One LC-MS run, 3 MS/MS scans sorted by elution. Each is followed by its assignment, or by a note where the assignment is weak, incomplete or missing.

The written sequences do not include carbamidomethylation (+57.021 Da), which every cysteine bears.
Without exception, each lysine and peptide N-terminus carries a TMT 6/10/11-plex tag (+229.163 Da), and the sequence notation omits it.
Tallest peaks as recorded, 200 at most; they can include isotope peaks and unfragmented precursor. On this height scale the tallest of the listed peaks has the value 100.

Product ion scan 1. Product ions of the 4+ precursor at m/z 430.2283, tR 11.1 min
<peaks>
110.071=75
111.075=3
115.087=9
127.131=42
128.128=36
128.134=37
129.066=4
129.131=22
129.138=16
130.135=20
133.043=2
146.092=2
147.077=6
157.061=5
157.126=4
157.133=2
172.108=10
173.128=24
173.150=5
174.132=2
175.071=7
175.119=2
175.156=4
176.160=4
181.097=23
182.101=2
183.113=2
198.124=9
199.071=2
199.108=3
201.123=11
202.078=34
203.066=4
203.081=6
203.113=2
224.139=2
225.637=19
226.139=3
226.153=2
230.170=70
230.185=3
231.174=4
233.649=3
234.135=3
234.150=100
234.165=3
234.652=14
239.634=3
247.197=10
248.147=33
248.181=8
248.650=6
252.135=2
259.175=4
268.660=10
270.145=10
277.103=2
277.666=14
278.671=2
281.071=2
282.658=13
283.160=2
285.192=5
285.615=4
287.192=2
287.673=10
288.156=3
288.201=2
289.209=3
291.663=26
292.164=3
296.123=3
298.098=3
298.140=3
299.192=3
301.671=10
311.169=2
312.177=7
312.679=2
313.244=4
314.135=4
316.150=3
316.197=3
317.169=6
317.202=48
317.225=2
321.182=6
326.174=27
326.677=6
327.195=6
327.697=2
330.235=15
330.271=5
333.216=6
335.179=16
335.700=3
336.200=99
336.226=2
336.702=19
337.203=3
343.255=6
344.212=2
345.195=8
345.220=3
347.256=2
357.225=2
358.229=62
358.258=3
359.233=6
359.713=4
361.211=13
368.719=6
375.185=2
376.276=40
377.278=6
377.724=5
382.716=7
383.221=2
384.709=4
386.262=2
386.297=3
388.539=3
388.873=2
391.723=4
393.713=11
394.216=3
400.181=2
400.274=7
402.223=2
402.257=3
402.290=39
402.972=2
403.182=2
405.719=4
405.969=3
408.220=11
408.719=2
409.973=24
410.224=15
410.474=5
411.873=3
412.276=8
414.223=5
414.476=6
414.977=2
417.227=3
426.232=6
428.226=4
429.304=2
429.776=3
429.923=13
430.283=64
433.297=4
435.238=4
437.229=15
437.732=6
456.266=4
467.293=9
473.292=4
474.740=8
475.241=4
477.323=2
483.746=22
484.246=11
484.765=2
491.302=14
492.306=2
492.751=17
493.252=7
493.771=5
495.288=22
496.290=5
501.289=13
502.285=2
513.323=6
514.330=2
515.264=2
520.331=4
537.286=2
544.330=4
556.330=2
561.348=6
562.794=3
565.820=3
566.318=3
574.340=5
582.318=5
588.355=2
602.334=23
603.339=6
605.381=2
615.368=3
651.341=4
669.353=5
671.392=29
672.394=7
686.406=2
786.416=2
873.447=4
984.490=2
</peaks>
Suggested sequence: QHSSLSNPM(+15.99)DK [more likely than not]
Assigned peaks: 110.071 is immonium H | 111.075 is immonium H M+1 | 127.131 is reporter ion | 128.128 is reporter ion | 128.134 is reporter ion | 129.131 is reporter ion | 129.138 is reporter ion | 130.135 is reporter ion | 230.170 is tag ion | 231.174 is tag ion M+1 | 239.634 is b2-NH3++ | 248.147 is b2++ | 248.650 is b2++ M+1 | 270.145 is int. SSL-H2O | 282.658 is b3-H2O++ | 283.160 is b3-H2O++ M+1 | 288.156 is int. SSL | 291.663 is b3++ | 292.164 is b3++ M+1 | 326.174 is b4-H2O++ | 326.677 is b4-H2O++ M+1 | 330.235 is a1 | 335.179 is b4++ | 358.229 is b1 | 359.233 is b1 M+1 | 375.185 is int. SSLS | 376.276 is y1 | 377.278 is y1 M+1 | 382.716 is b5-H2O++ | 383.221 is b5-H2O++ M+1 | 391.723 is b5++ | 426.232 is b6-H2O++ | 435.238 is b6++ | 467.293 is a2 | 473.292 is y2-H2O | 483.746 is b7-NH3++ | 484.246 is b7-NH3++ M+1 | 491.302 is y2 | 492.306 is y2 M+1 | 495.288 is b2 | 496.290 is b2 M+1 | 574.340 is y3-CH4SO | 582.318 is b3 | 651.341 is b4-H2O | 669.353 is b4 | 671.392 is y4-CH4SO | 672.394 is y4-CH4SO M+1

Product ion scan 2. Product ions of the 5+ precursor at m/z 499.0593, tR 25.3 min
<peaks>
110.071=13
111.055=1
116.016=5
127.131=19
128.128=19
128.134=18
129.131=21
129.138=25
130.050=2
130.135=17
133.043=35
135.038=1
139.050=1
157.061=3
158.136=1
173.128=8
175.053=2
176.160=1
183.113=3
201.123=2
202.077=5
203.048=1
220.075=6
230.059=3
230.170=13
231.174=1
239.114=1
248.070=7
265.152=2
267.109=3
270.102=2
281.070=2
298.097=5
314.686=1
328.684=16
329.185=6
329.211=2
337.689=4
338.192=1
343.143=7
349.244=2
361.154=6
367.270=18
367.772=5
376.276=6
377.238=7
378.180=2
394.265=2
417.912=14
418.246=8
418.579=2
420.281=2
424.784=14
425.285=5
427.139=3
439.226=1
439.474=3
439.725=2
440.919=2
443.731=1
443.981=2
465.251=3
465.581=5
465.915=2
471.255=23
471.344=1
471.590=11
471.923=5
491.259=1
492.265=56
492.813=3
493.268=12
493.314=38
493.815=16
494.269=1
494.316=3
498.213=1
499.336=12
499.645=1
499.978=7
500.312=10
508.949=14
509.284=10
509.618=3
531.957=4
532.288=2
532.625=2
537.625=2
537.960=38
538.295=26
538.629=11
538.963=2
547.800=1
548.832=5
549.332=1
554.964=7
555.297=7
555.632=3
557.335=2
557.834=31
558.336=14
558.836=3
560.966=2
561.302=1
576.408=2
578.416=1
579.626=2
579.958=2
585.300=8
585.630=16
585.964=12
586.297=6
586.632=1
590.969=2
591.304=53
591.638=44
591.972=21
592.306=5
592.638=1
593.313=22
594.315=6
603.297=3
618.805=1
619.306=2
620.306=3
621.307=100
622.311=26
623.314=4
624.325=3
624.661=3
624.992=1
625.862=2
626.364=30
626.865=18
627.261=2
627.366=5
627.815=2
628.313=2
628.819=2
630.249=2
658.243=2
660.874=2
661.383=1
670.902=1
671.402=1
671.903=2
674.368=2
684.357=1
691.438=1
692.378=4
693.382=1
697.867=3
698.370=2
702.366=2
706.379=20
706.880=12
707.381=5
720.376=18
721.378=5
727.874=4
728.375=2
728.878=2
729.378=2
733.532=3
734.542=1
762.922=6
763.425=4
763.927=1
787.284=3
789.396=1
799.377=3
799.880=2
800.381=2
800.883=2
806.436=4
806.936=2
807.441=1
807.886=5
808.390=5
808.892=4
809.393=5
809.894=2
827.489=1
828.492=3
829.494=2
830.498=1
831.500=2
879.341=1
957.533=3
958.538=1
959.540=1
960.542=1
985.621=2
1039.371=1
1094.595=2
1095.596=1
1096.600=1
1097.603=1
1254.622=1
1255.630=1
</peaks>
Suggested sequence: FDEVCSLCHEHDKK [almost certain]
Error: -0.1 ppm | Cleavages seen: 13 of 13 | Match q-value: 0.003
Assigned peaks: 110.071 is immonium H | 127.131 is reporter ion | 128.128 is reporter ion | 128.134 is reporter ion | 129.131 is reporter ion | 129.138 is reporter ion | 130.135 is reporter ion | 133.043 is immonium C(cam) | 173.128 is int. SL-CO | 183.113 is int. SL-H2O | 201.123 is int. SL | 220.075 is int. CS-CO | 230.059 is int. CS-H2O | 230.170 is tag ion | 231.174 is tag ion M+1 | 239.114 is int. HE-CO | 248.070 is int. CS | 267.109 is int. HE | 270.102 is int. CH-CO | 298.097 is int. CH | 329.211 is y4+++ | 343.143 is int. CSL-H2O | 349.244 is a1 | 361.154 is int. CSL | 367.270 is y2++ | 367.772 is y2++ M+1 | 376.276 is y1 | 377.238 is b1 | 417.912 is y6+++ | 418.246 is y6+++ M+1 | 418.579 is y6+++ M+2 | 424.784 is y3++ | 425.285 is y3++ M+1 | 427.139 is int. CHE | 471.255 is y7+++ | 471.590 is y7+++ M+1 | 471.923 is y7+++ M+2 | 492.265 is b2 | 493.268 is b2 M+1 | 493.314 is y4++ | 493.815 is y4++ M+1 | 494.269 is b2 M+2 | 494.316 is y4++ M+2 | 498.213 is int. SLCH | 508.949 is y8+++ | 509.284 is y8+++ M+1 | 509.618 is y8+++ M+2 | 537.960 is y9+++ | 538.295 is y9+++ M+1 | 538.629 is y9+++ M+2 | 538.963 is y9+++ M+3 | 548.832 is y5-H2O++ | 549.332 is y5-H2O++ M+1 | 557.834 is y5++ | 558.336 is y5++ M+1 | 558.836 is y5++ M+2 | 591.304 is y10+++ | 591.638 is y10+++ M+1 | 591.972 is y10+++ M+2 | 592.306 is y10+++ M+3 | 593.313 is a3 | 594.315 is a3 M+1 | 603.297 is b3-H2O | 621.307 is b3 | 622.311 is b3 M+1 | 623.314 is b3 M+2 | 624.325 is y11+++ | 624.661 is y11+++ M+1 | 624.992 is y11+++ M+2 | 626.364 is y6++ | 626.865 is y6++ M+1 | 627.366 is y6++ M+2 | 692.378 is a4 | 693.382 is a4 M+1 | 697.867 is y7-NH3++ | 698.370 is y7-NH3++ M+1 | 702.366 is b4-H2O | 706.379 is y7++ | 706.880 is y7++ M+1 | 707.381 is y7++ M+2 | 720.376 is b4 | 721.378 is b4 M+1 | 733.532 is y2 | 734.542 is y2 M+1 | 762.922 is y8++ | 763.425 is y8++ M+1 | 763.927 is y8++ M+2 | 806.436 is y9++ | 806.936 is y9++ M+1 | 807.441 is y9++ M+2 | 985.621 is y4

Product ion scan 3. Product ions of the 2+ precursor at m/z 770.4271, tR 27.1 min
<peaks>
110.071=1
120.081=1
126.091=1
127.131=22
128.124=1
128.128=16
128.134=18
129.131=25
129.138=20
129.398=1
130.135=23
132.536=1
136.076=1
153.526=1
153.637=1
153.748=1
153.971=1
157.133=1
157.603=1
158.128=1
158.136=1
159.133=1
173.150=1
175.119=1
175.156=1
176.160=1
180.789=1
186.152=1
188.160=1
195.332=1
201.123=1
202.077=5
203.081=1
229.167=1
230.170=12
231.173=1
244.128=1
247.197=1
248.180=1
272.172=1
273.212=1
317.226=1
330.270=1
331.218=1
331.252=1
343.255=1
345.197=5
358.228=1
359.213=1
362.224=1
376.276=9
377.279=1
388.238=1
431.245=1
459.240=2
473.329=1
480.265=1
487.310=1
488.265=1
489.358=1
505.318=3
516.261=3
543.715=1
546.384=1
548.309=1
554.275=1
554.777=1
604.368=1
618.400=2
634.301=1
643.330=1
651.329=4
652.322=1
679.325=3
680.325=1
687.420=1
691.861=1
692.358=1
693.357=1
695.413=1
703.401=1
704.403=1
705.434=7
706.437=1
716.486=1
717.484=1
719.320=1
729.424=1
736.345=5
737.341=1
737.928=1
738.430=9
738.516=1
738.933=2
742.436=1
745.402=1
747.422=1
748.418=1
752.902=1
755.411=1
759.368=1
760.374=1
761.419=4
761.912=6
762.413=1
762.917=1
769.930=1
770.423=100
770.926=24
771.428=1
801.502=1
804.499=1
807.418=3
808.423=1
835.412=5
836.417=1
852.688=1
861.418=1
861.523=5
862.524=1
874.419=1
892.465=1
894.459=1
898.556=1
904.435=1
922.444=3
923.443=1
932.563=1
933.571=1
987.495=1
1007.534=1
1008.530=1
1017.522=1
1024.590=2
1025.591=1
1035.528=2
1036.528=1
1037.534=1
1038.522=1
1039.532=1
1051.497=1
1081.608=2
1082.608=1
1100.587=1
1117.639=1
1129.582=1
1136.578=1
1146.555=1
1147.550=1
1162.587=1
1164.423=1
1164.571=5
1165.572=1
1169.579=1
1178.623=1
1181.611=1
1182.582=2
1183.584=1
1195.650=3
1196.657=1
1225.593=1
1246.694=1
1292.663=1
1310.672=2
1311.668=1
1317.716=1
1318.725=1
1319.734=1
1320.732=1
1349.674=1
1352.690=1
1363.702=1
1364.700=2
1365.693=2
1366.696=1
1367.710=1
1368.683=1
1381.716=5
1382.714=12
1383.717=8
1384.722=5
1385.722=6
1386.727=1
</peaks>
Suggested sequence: DNGYGVSLEK [almost certain]
Error: +3.3 ppm | Cleavages seen: 9 of 9 | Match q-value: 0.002
Assigned peaks: 127.131 is reporter ion | 128.124 is reporter ion | 128.128 is reporter ion | 128.134 is reporter ion | 129.131 is reporter ion | 129.138 is reporter ion | 130.135 is reporter ion | 136.076 is immonium Y | 201.123 is int. SL | 230.170 is tag ion | 231.173 is tag ion M+1 | 244.128 is int. GVS | 345.197 is b1 | 376.276 is y1 | 377.279 is y1 M+1 | 431.245 is a2 | 459.240 is b2 | 487.310 is y2-H2O | 488.265 is a3 | 505.318 is y2 | 516.261 is b3 | 618.400 is y3 | 651.329 is a4 | 679.325 is b4 | 680.325 is b4 M+1 | 687.420 is y4-H2O | 705.434 is y4 | 706.437 is y4 M+1 | 719.320 is b5-NH3 | 736.345 is b5 | 761.419 is parent-H2O++ | 761.912 is parent-NH3++ | 762.413 is parent-NH3++ M+1 | 762.917 is parent-NH3++ M+2 | 770.423 is parent++ | 770.926 is parent++ M+1 | 771.428 is parent++ M+2 | 804.499 is y5 | 807.418 is a6 | 808.423 is a6 M+1 | 835.412 is b6 | 836.417 is b6 M+1 | 861.523 is y6 | 862.524 is y6 M+1 | 904.435 is b7-H2O | 922.444 is b7 | 923.443 is b7 M+1 | 1007.534 is a8 | 1008.530 is a8 M+1 | 1017.522 is b8-H2O | 1024.590 is y7 | 1025.591 is y7 M+1 | 1035.528 is b8 | 1036.528 is b8 M+1 | 1037.534 is b8 M+2 | 1081.608 is y8 | 1082.608 is y8 M+1 | 1136.578 is a9 | 1146.555 is b9-H2O | 1147.550 is b9-H2O M+1 | 1164.571 is b9 | 1165.572 is b9 M+1 | 1178.623 is y9-NH3 | 1195.650 is y9 | 1196.657 is y9 M+1

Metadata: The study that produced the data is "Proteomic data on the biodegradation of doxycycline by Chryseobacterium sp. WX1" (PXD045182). The sample originates from Chryseobacterium sp. P567. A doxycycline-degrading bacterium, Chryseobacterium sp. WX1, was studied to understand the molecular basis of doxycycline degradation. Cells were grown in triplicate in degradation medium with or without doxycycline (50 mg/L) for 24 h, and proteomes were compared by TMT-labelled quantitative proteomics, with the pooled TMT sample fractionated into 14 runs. Conditions of this sample: strain: WX1; material: cells; time: 24 h; medium: doxycycline degradation medium. Proteolysis was carried out with trypsin. Mass spectrometer: Orbitrap Exploris 480. Fragmentation method: HCD.